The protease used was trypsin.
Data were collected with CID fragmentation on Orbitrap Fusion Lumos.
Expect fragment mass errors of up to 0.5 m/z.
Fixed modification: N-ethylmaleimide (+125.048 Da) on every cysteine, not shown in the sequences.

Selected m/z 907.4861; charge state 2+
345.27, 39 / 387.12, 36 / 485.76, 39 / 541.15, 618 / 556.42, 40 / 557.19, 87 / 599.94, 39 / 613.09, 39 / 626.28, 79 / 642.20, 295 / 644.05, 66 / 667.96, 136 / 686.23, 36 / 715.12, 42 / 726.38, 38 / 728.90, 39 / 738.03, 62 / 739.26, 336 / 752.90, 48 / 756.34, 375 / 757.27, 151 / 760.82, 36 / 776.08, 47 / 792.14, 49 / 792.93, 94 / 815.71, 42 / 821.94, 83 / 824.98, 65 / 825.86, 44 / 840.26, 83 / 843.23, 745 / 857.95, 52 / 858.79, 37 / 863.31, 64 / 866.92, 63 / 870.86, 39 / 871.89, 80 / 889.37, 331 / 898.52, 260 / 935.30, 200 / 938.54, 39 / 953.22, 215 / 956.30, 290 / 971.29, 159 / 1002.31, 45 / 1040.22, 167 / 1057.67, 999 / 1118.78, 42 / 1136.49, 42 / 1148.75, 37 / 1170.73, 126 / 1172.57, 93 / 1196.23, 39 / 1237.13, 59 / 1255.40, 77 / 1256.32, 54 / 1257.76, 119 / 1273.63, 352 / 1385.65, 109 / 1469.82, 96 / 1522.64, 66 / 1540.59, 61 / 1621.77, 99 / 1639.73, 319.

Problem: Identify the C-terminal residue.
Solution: The residue is arginine (R).

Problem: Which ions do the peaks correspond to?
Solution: 345.27 -> y3 | 541.15 -> y5 | 557.19 -> b6 | 626.28 -> b7-H2O | 642.20 -> y6 | 644.05 -> b7 | 739.26 -> b8-H2O | 756.34 -> y7 | 840.26 -> b9-H2O | 843.23 -> y8 | 871.89 -> y17 2+ | 898.52 -> prec-H2O 2+ | 938.54 -> y9-H2O | 953.22 -> b10-H2O | 956.30 -> y9 | 971.29 -> b10 | 1057.67 -> y10 | 1170.73 -> y11 | 1172.57 -> b12 | 1255.40 -> b13-H2O | 1256.32 -> b13-H2O isotope | 1257.76 -> y12 | 1273.63 -> b13 | 1385.65 -> y14 | 1469.82 -> b15 | 1522.64 -> b16-H2O | 1540.59 -> b16 | 1621.77 -> b17-H2O | 1639.73 -> b17

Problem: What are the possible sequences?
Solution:
1) AVEEGASITLSNTPVAVR (prob. 99%)

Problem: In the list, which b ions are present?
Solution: b6, b7, b10, b12, b13, b15, b16 and b17.